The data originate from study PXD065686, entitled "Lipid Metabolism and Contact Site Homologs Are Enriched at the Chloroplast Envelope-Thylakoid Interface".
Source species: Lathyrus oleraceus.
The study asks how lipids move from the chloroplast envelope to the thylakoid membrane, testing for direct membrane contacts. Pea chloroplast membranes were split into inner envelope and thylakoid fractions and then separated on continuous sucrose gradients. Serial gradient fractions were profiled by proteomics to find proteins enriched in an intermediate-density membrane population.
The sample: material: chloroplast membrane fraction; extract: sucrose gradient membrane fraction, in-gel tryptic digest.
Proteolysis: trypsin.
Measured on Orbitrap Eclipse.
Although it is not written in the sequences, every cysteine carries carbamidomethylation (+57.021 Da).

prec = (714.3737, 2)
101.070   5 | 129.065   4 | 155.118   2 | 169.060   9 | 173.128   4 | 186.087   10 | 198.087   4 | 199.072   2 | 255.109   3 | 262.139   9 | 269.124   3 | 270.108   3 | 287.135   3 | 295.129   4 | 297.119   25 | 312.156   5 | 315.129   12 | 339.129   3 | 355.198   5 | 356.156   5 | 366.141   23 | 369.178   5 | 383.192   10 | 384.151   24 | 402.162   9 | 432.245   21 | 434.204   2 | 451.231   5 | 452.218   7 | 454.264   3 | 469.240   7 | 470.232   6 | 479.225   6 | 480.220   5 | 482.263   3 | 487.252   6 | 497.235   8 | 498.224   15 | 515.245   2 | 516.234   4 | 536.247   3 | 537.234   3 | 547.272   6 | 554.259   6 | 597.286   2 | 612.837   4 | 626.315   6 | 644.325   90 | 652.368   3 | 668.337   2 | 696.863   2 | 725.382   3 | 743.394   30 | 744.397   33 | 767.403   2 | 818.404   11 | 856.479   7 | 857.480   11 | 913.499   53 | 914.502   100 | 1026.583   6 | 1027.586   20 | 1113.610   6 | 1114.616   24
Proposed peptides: {"EGQSIGIVPDGIDK": 0.99}
Formula: C61H102N16O23 | Theoretical neutral mass: 1426.7304 Da | Precursor mass error: +1.7 ppm | Backbone bonds with an ion: 9 of 13 | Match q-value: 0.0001 | Measured neutral mass: 1426.733 Da
Fragment assignments: 101.070 Q immonium | 169.060 b2-H2O | 186.087 internal GQ | 262.139 y2 | 270.108 internal PDG | 287.135 a3 | 297.119 b3-H2O | 312.156 internal VPD | 315.129 b3 | 369.178 internal VPDG | 383.192 internal PDGI | 384.151 b4-H2O | 402.162 b4 | 432.245 y4 | 487.252 a5 | 497.235 b5-H2O | 498.224 b5-NH3 | 515.245 b5 | 547.272 y5 | 554.259 b6-H2O | 626.315 y6-H2O | 644.325 y6 | 725.382 y7-H2O | 743.394 y7 | 856.479 y8 | 913.499 y9 | 1026.583 y10 | 1113.610 y11